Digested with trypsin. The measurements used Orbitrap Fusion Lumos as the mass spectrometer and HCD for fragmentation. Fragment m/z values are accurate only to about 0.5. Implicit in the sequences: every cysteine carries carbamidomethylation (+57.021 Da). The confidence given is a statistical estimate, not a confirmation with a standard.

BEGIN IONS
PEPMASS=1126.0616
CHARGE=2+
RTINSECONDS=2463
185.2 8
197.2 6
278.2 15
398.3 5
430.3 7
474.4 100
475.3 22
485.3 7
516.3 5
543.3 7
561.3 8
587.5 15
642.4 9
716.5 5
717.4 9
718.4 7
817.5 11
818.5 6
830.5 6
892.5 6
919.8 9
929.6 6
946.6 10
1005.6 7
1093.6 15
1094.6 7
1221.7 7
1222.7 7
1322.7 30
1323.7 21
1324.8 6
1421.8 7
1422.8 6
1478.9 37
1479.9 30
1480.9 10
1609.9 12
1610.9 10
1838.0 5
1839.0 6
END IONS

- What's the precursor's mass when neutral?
  2250.109 Da, which is the difference m/z − 1.00728 multiplied by 2.

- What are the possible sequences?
  VISGGPMMGVTQFETEIPVMK
Probability correct: 99%

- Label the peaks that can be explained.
  a2 at 185.2 | y2 at 278.2 | y4 at 474.4 | y4 iso1 at 475.3 | y5 at 587.5 | b7 at 642.4 | y6 at 716.5 | y7 at 817.5 | y7 iso1 at 818.5 | b9 at 830.5 | y16^2 at 919.8 | y8 at 946.6 | y9 at 1093.6 | y9 iso1 at 1094.6 | y10 at 1221.7 | y10 iso1 at 1222.7 | y11 at 1322.7 | y11 iso1 at 1323.7 | y12 at 1421.8 | y12 iso1 at 1422.8 | y13 at 1478.9 | y13 iso1 at 1479.9 | y14 at 1609.9 | y14 iso1 at 1610.9 | y16 at 1838.0 | y16 iso1 at 1839.0

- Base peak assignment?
  m/z 474.4 is due to y4, that is, the last 4 residues (PVMK), charge 1+.

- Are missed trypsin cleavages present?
  Count: 0.